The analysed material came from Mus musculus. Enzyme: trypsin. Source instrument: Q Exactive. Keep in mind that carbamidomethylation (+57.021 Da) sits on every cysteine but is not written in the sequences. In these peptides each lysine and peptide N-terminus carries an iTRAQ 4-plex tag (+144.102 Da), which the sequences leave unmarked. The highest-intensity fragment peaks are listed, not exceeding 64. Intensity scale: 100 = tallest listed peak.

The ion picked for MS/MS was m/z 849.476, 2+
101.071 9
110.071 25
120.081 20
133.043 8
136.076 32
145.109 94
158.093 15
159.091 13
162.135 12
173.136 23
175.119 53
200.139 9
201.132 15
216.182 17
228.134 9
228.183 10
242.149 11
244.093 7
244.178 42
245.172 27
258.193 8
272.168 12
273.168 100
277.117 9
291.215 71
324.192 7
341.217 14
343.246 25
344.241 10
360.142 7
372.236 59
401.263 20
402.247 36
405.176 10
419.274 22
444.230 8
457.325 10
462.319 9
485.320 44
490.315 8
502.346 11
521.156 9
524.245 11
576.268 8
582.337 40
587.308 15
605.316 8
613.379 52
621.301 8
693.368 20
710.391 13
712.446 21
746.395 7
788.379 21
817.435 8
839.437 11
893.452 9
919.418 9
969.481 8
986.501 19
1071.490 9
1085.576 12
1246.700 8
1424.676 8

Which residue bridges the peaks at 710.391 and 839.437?
Spacing 129.046 -> glutamate (E), residue mass 129.043.

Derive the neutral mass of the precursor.
The expression (m/z − 1.00728) × 2 evaluates to 1696.937 Da.

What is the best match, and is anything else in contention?
QVLQVFEQYQK
How sure: confident

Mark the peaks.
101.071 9 Q immonium
110.071 25 unknown
120.081 20 F immonium
133.043 8 unknown
136.076 32 Y immonium
145.109 94 intact tag
158.093 15 unknown
159.091 13 unknown
162.135 12 unknown
173.136 23 unknown
175.119 53 unknown
200.139 9 int(QV-CO)
201.132 15 unknown
216.182 17 unknown
228.134 9 int(QV)
228.183 10 unknown
242.149 11 int(LQ)
244.093 7 unknown
244.178 42 unknown
245.172 27 a1
258.193 8 unknown
272.168 12 unknown
273.168 100 b1
277.117 9 int(FE)
291.215 71 y1
324.192 7 unknown
341.217 14 int(VLQ)
343.246 25 unknown
344.241 10 a2
360.142 7 unknown
372.236 59 b2
401.263 20 y2-H2O
402.247 36 y2-NH3
405.176 10 int(FEQ)
419.274 22 y2
444.230 8 unknown
457.325 10 a3
462.319 9 unknown
485.320 44 b3
490.315 8 unknown
502.346 11 unknown
521.156 9 unknown
524.245 11 unknown
576.268 8 unknown
582.337 40 y3
587.308 15 unknown
605.316 8 unknown
613.379 52 b4
621.301 8 unknown
693.368 20 y4-NH3
710.391 13 y4
712.446 21 b5
746.395 7 unknown
788.379 21 unknown
817.435 8 unknown
839.437 11 y5
893.452 9 unknown
919.418 9 unknown
969.481 8 y6-NH3
986.501 19 y6
1071.490 9 unknown
1085.576 12 y7
1246.700 8 unknown
1424.676 8 unknown

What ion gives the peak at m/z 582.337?
The peak at m/z 582.337 belongs to y3, i.e. the last 3 residues (YQK), charge 1+.

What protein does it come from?
Sperm-associated antigen 6 (Spag6, Q9JLI7), residues 5 to 15.